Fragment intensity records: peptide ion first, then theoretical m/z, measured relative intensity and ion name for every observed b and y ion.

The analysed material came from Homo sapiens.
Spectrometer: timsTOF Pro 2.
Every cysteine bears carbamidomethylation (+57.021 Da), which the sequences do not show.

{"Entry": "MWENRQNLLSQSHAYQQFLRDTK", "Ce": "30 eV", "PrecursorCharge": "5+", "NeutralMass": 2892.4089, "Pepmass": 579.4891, "peakList": [[248.160, 72, "y2"], [318.127, 24, "b2"], [363.187, 37, "y3"], [480.211, 41, "b7++"], [519.289, 65, "y4"], [536.753, 32, "b8++"], [599.814, 100, "y9++"], [632.373, 57, "y5"], [635.333, 58, "y10++"], [703.862, 55, "y11++"], [717.314, 42, "b5"], [744.357, 51, "b12++"], [747.378, 80, "y12++"], [779.441, 41, "y6"], [811.408, 49, "y13++"], [854.924, 95, "y14++"], [907.500, 76, "y7"], [911.466, 54, "y15++"], [959.415, 29, "b7"], [1025.029, 43, "y17++"], [1035.558, 40, "y8"], [1072.499, 37, "b8"], [1198.621, 32, "y9"], [1269.659, 26, "y10"], [1406.718, 38, "y11"]]}

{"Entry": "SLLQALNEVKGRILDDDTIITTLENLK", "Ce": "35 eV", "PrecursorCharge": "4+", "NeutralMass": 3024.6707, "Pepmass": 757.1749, "peakList": [[308.687, 38, "y5++"], [314.207, 24, "b3"], [359.211, 32, "y6++"], [374.240, 20, "y3"], [409.735, 29, "y7++"], [442.266, 40, "b4"], [466.277, 27, "y8++"], [503.282, 36, "y4"], [513.303, 18, "b5"], [616.366, 71, "y5"], [626.387, 28, "b6"], [655.383, 27, "b12++"], [717.414, 100, "y6"], [740.430, 19, "b7"], [768.467, 14, "b14++"], [818.462, 89, "y7"], [869.473, 18, "b8"], [931.546, 64, "y8"], [941.007, 45, "b17++"], [968.541, 32, "b9"], [991.531, 55, "b18++"], [1029.576, 17, "y18++"], [1044.630, 15, "y9"], [1048.073, 72, "b19++"], [1096.636, 3, "b10"], [1104.615, 27, "b20++"], [1375.731, 14, "y12"], [1490.758, 21, "y13"]]}

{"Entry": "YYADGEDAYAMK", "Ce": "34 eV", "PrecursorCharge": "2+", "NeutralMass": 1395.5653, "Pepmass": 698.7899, "peakList": [[278.153, 17, "y2"], [327.134, 34, "b2"], [349.190, 26, "y3"], [398.171, 49, "b3"], [512.254, 5, "y4"], [513.198, 30, "b4"], [570.219, 35, "b5"], [583.291, 31, "y5"], [698.318, 50, "y6"], [699.262, 29, "b6"], [814.289, 19, "b7"], [827.360, 29, "y7"], [884.382, 46, "y8"], [885.326, 25, "b8"], [999.409, 51, "y9"], [1048.389, 11, "b9"], [1070.446, 100, "y10"], [1233.509, 22, "y11"], [1250.467, 13, "b11"]]}

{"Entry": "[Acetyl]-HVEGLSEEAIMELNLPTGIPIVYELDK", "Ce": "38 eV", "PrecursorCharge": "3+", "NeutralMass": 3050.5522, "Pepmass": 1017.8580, "peakList": [[375.224, 17, "y3"], [408.188, 34, "b3"], [465.209, 33, "b4"], [488.771, 24, "y8++"], [497.727, 33, "b9++"], [504.266, 20, "y4"], [545.313, 32, "y9++"], [554.269, 21, "b10++"], [578.293, 29, "b5"], [619.790, 35, "b11++"], [665.325, 23, "b6"], [667.330, 35, "y5"], [672.874, 100, "y12++"], [684.311, 56, "b12++"], [729.416, 14, "y13++"], [740.853, 34, "b13++"], [766.398, 35, "y6"], [786.438, 37, "y14++"], [794.368, 29, "b7"], [797.875, 35, "b14++"], [854.417, 60, "b15++"], [902.943, 27, "b16++"], [923.411, 20, "b8"], [973.021, 24, "y17++"], [976.535, 24, "y8"], [994.448, 14, "b9"], [1029.563, 22, "y18++"], [1038.520, 41, "b19++"], [1089.619, 31, "y9"], [1107.532, 41, "b10"], [1143.588, 33, "b21++"], [1146.641, 23, "y10"], [1193.122, 40, "b22++"], [1238.572, 42, "b11"], [1247.688, 21, "y11"], [1339.175, 30, "b24++"], [1344.741, 35, "y12"], [1367.615, 18, "b12"], [1480.699, 14, "b13"]]}

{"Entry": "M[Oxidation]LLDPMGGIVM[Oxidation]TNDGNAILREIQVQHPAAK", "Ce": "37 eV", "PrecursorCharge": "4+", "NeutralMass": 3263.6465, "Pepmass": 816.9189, "peakList": [[374.211, 62, "b3"], [489.238, 68, "b4"], [774.352, 30, "b7"], [831.374, 56, "b8"], [872.995, 59, "y16++"], [878.484, 50, "y8"], [944.458, 67, "b9"], [987.529, 59, "y18++"], [1038.053, 100, "y19++"], [1043.526, 44, "b10"], [1111.571, 54, "y20++"], [1161.105, 42, "y21++"], [1446.229, 52, "y27++"]]}

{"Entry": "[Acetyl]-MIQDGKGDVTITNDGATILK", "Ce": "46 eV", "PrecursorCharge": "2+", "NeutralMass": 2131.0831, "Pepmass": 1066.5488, "peakList": [[260.197, 73, "y2"], [474.329, 43, "y4"], [545.366, 81, "y5"], [602.387, 40, "y6"], [715.344, 69, "b6"], [717.414, 81, "y7"], [772.366, 43, "b7"], [831.457, 75, "y8"], [887.393, 100, "b8"], [932.505, 82, "y9"], [986.461, 76, "b9"], [1045.589, 53, "y10"], [1087.509, 60, "b10"], [1146.636, 81, "y11"], [1200.593, 15, "b11"], [1245.705, 35, "y12"], [1360.732, 28, "y13"], [1417.753, 18, "y14"]]}

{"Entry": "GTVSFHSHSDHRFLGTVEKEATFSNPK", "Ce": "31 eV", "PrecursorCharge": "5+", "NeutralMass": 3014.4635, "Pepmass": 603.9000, "peakList": [[244.166, 44, "y2"], [358.208, 37, "y3"], [445.241, 11, "y4"], [511.269, 50, "y9++"], [528.231, 51, "b10++"], [592.309, 97, "y5"], [629.304, 18, "b6"], [693.357, 54, "y6"], [704.359, 46, "y13++"], [716.336, 3, "b7"], [764.394, 100, "y7"], [804.887, 70, "b14++"], [834.436, 41, "y15++"], [853.395, 19, "b8"], [883.922, 44, "b16++"], [893.436, 31, "y8"], [997.977, 23, "b18++"], [1021.531, 9, "y9"], [1082.045, 33, "y19++"]]}

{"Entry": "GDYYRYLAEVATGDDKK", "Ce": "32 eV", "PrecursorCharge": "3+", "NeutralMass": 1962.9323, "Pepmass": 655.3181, "peakList": [[367.688, 64, "y7++"], [409.677, 52, "b6++"], [417.222, 100, "y8++"], [501.738, 6, "b8++"], [505.262, 38, "y4"], [517.262, 67, "y10++"], [562.283, 50, "y5"], [566.259, 69, "b9++"], [615.793, 55, "b10++"], [655.283, 59, "b5"], [655.335, 72, "y12++"], [663.331, 40, "y6"], [734.368, 50, "y7"], [814.918, 63, "y14++"], [833.436, 29, "y8"], [931.431, 43, "b7"], [962.479, 71, "y9"], [1002.468, 45, "b8"], [1033.516, 54, "y10"], [1131.510, 45, "b9"], [1230.579, 59, "b10"]]}

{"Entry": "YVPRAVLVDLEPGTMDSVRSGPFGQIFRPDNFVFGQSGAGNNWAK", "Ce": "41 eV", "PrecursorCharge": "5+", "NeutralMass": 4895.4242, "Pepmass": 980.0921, "peakList": [[263.139, 33, "b2"], [400.245, 32, "b7++"], [404.229, 25, "y3"], [449.779, 30, "b8++"], [452.717, 20, "y9++"], [507.293, 88, "b9++"], [516.293, 19, "b4"], [516.747, 29, "y10++"], [518.272, 39, "y4"], [545.257, 2, "y11++"], [563.835, 34, "b10++"], [618.791, 76, "y12++"], [628.356, 45, "b11++"], [632.315, 6, "y5"], [668.326, 22, "y13++"], [676.882, 23, "b12++"], [686.398, 3, "b6"], [689.337, 71, "y6"], [705.393, 31, "b13++"], [755.917, 26, "b14++"], [760.374, 41, "y7"], [799.482, 27, "b7"], [817.395, 47, "y8"], [856.395, 34, "y16++"], [898.551, 19, "b8"], [904.427, 100, "y9"], [1013.578, 20, "b9"], [1032.486, 14, "y10"], [1050.051, 12, "b19++"], [1056.506, 24, "y19++"], [1089.507, 18, "y11"], [1126.662, 16, "b10"], [1236.576, 14, "y12"], [1255.704, 42, "b11"], [1336.679, 22, "b25++"]]}

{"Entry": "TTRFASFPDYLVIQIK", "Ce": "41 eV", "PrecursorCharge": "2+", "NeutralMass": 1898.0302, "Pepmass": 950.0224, "peakList": [[260.197, 100, "y2"], [359.204, 62, "b3"], [388.255, 43, "y3"], [811.410, 59, "b7"], [876.555, 32, "y7"], [908.462, 66, "b8"], [1023.489, 23, "b9"], [1088.635, 47, "y9"], [1398.705, 37, "b12"], [1511.789, 7, "b13"], [1639.848, 71, "b14"]]}

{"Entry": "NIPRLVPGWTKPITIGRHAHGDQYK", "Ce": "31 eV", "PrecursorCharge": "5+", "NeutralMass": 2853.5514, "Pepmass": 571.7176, "peakList": [[228.134, 5, "b2"], [241.148, 7, "b4++"], [297.690, 8, "b5++"], [310.176, 11, "y2"], [347.224, 7, "b6++"], [374.175, 4, "y6++"], [424.261, 8, "b8++"], [438.235, 15, "y3"], [478.223, 7, "y8++"], [481.288, 11, "b4"], [517.301, 8, "b9++"], [553.262, 7, "y4"], [556.273, 7, "y9++"], [584.784, 24, "y10++"], [594.372, 29, "b5"], [610.283, 23, "y5"], [641.326, 11, "y11++"], [680.398, 11, "b12++"], [691.850, 25, "y12++"], [693.441, 35, "b6"], [747.342, 19, "y6"], [748.392, 27, "y13++"], [787.464, 4, "b14++"], [790.493, 4, "b7"], [796.918, 100, "y14++"], [818.379, 5, "y7"], [844.006, 6, "b15++"], [847.515, 10, "b8"], [860.966, 21, "y15++"], [872.517, 4, "b16++"], [911.490, 14, "y16++"], [950.568, 3, "b17++"], [955.438, 6, "y8"], [1004.529, 13, "y17++"], [1033.040, 8, "y18++"], [1033.594, 4, "b9"], [1081.566, 5, "y19++"], [1111.539, 2, "y9"], [1134.642, 4, "b10"], [1151.656, 3, "b21++"], [1168.561, 3, "y10"], [1281.645, 2, "y11"], [1382.692, 2, "y12"], [1592.829, 4, "y14"]]}

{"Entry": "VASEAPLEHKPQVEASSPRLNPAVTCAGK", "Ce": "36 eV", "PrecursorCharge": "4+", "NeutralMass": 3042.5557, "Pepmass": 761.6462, "peakList": [[387.187, 70, "b4"], [435.202, 89, "y4"], [458.225, 65, "b5"], [536.250, 72, "y5"], [635.318, 38, "y6"], [642.348, 65, "y12++"], [693.872, 80, "b13++"], [706.355, 91, "y7"], [729.380, 30, "y14++"], [764.899, 70, "y15++"], [829.420, 91, "y16++"], [837.428, 73, "b16++"], [878.954, 42, "y17++"], [934.463, 54, "b9"], [942.983, 100, "y18++"], [991.510, 73, "y19++"], [1055.557, 52, "y20++"], [1062.558, 41, "b10"], [1169.611, 40, "b22++"], [1370.721, 33, "y13"]]}

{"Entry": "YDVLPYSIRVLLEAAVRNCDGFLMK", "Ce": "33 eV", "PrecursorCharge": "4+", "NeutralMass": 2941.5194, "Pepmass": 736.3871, "peakList": [[279.098, 53, "b2"], [378.166, 85, "b3"], [538.306, 81, "y4"], [554.295, 50, "b9++"], [595.327, 100, "y5"], [691.339, 74, "y12++"], [751.366, 64, "b6"], [1107.583, 52, "b9"]]}